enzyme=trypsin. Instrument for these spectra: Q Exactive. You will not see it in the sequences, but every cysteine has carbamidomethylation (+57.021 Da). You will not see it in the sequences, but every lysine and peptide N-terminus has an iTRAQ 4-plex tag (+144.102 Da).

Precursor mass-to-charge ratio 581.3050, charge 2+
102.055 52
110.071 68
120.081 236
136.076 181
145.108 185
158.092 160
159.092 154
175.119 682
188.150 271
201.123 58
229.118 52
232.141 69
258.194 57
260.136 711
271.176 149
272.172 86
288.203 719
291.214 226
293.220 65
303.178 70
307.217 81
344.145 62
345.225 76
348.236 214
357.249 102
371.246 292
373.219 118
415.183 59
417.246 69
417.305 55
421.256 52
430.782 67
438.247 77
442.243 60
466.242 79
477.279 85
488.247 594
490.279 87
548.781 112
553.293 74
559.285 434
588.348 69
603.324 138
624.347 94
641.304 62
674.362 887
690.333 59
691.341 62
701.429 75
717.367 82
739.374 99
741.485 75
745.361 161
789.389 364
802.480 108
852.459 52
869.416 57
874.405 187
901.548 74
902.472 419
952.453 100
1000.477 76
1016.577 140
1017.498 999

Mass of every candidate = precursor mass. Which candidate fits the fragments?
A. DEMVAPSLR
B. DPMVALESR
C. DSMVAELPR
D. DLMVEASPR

Selected: D, DLMVEASPR.

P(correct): 95%
Interpreted peaks: 102.06 is Imm-E | 145.11 is tag ion | 158.09 is y1-NH3 | 175.12 is y1 | 232.14 is a1 | 260.14 is b1 | 272.17 is y2 | 345.23 is a2 | 373.22 is b2 | 559.29 is y5 | 603.32 is b4 | 789.39 is y7 | 902.47 is y8